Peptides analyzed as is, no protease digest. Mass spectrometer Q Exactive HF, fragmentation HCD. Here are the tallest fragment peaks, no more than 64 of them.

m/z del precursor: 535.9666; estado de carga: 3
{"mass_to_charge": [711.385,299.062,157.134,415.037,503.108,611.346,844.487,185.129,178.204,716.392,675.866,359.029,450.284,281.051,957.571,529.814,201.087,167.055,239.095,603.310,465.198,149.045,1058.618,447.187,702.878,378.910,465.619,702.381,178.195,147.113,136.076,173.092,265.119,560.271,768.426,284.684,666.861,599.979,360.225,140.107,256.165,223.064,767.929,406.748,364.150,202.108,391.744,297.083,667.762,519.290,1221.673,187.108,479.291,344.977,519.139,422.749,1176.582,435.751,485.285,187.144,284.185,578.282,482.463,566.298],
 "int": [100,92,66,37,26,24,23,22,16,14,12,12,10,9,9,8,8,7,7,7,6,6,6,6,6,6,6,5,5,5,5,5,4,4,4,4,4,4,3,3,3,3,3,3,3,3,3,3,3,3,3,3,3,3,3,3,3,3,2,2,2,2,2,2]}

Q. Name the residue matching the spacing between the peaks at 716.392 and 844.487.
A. The gap equals 128.095 and corresponds to lysine (K), which has a residue mass of 128.095.

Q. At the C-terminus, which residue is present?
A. K = lysine.

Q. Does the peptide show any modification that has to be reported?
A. No modification to report.

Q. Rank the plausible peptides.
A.
  AIAEYTIKINEGGVK | almost certain

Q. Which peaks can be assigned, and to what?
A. {"136.076": "imm. Y", "147.113": "y1", "157.134": "a2", "173.092": "internal AE-CO", "185.129": "b2", "201.087": "internal AE", "256.165": "b3", "265.119": "internal YT", "360.225": "y4", "364.150": "internal AEY", "422.749": "y8++", "465.198": "internal AEYT", "479.291": "y9++", "529.814": "y10++", "603.310": "y6", "611.346": "y11++", "666.861": "y12-H2O++", "675.866": "y12++", "702.381": "y13-H2O++", "702.878": "y13-NH3++", "711.385": "y13++", "716.392": "y7", "767.929": "y14++", "768.426": "y14++ isotope", "844.487": "y8", "957.571": "y9", "1058.618": "y10", "1221.673": "y11"}

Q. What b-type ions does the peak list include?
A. b2 and b3.

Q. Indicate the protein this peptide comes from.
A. Uncharacterized protein (LOC112291799, A0A2K1JIX3), residues 74 to 88.